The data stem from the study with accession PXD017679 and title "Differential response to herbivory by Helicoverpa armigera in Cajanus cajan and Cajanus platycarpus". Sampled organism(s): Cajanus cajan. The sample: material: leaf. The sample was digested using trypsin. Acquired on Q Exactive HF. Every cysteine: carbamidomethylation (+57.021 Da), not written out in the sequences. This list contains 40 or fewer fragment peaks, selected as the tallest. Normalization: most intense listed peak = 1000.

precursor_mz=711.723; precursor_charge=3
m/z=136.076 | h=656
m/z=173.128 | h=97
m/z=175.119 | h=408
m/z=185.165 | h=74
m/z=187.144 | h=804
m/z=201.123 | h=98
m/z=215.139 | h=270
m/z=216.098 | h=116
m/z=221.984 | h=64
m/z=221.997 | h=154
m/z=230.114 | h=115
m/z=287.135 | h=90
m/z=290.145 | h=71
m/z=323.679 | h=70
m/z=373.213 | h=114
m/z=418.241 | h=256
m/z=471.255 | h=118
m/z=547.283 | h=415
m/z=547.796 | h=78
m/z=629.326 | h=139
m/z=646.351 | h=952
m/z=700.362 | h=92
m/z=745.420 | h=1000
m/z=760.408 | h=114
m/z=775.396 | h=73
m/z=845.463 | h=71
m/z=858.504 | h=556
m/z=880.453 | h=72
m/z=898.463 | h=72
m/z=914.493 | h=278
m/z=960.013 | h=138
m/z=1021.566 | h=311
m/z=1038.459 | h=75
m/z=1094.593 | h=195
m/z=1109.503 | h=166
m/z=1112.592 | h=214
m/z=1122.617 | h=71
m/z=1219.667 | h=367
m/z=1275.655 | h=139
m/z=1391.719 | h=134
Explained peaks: 175.119 y1+ +R, 290.145 y2+ +D, 418.241 y3+ +K, 547.283 y4+ +E, 646.351 y5+ +V, 323.679 y5++, 745.420 y6+ +V, 373.213 y6++, 858.504 y7+ +L, 1021.566 y8+ +Y, 1122.617 y9+ +T, 1219.667 y10+ +P, 1391.719 y12+ +GD, 760.408 y13++ +K, 845.463 y15++ +GL, 960.013 y17++ +TQ, 215.139 b2+ +TL, 914.493 b9+, 1112.592 b11+ +PT, 1275.655 b12+ +Y, 629.326 y5-NH3+, 1094.593 b11-H2O+, 547.796 b11-H2O++, 187.144 a2+, 230.114 internal-TQ, 287.135 internal-TQG, 136.076 Imm-Y
Assignment: TLTQGLKGDPTYLVVEKDR
Confidence in the match: 0.99
Modified residues: none | Elemental formula: C94H157N25O31 | Theoretical neutral mass: 2132.1477 Da | Share of listed intensity explained: 86% | Bonds covered: 14 of 18 | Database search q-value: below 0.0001